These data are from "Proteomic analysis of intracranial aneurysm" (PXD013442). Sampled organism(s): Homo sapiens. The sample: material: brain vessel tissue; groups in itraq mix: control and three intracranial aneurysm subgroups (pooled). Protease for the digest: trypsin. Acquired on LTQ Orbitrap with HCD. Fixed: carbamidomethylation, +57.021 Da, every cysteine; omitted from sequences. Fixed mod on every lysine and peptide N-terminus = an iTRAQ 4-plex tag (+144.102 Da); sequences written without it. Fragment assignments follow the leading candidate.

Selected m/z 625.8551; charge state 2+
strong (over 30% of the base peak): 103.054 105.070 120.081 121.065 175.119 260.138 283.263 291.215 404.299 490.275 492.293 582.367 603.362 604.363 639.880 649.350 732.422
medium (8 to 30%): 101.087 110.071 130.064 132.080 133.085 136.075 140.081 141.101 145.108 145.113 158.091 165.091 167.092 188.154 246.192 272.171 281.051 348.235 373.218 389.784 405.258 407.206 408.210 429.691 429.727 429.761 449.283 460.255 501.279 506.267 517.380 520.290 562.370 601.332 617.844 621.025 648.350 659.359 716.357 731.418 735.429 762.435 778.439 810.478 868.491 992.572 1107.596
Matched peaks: 175.12 (y1) | 272.17 (y2) | 490.28 (y4) | 603.36 (y5) | 731.42 (y6) | 260.14 (b1) | 407.21 (b2) | 520.29 (b3) | 648.35 (b4) | 158.09 (y1-NH3) | 492.29 (a3) | 460.26 (QLFA internal) | 120.08 (F immonium) | 145.11 (cleaved tag)
Putative peptide: DFLQLFAPR
How sure: very strong
Chemical formula: C57[13C]3H91N14[15N]O14 | Error: +1.2 ppm | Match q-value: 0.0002 | Species: Homo sapiens | Neutral mass: 1249.696 Da